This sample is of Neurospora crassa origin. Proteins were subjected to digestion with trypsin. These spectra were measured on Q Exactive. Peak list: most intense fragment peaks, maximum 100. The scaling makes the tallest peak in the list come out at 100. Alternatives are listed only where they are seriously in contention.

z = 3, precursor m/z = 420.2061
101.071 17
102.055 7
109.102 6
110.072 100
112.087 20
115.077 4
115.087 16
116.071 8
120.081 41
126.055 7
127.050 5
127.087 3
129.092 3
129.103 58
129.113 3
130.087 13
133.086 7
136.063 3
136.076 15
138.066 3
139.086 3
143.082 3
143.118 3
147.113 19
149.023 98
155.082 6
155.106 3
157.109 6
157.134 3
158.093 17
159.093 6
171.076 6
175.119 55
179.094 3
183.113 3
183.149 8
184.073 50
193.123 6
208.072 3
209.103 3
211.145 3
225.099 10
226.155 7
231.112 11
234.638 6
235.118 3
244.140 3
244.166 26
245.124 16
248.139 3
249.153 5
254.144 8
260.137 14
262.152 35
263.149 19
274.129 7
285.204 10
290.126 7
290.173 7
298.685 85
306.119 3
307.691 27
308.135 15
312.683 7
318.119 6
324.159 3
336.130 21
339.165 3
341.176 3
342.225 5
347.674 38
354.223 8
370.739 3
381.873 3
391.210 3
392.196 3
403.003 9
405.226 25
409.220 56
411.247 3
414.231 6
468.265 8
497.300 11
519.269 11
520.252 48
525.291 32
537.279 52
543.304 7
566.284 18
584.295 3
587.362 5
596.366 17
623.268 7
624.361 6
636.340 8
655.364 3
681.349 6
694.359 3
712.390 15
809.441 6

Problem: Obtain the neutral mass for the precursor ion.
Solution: It comes to 1257.596 Da, via (m/z − 1.00728) × 3.

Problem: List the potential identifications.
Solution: RKS(+79.97)GGGVQFSR (confidence 0.99)

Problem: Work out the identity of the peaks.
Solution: {"Imm-Q": 101.07, "Imm-R-NH3": 112.09, "Imm-F": 120.08, "a1": 129.11, "y1-H2O": 157.11, "y1-NH3": 158.09, "y1": 175.12, "b5-H3PO4++": 234.64, "y2-H2O": 244.14, "y2-NH3": 245.12, "y4-H2O++": 260.14, "y2": 262.15, "b6-H3PO4++": 263.15, "b2": 285.20, "b7-H3PO4++": 312.68, "b3-H3PO4": 354.22, "y3-H2O": 391.21, "y3-NH3": 392.20, "y3": 409.22, "b4-H3PO4": 411.25, "b5-H3PO4": 468.27, "y4-H2O": 519.27, "y4-NH3": 520.25, "b6-H3PO4": 525.29, "y4": 537.28, "b6": 623.27, "b7-H3PO4": 624.36}

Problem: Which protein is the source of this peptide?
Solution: Ribosomal eL28/Mak16 domain-containing protein (NCU06210, Q7SBB3), residues 25 to 35.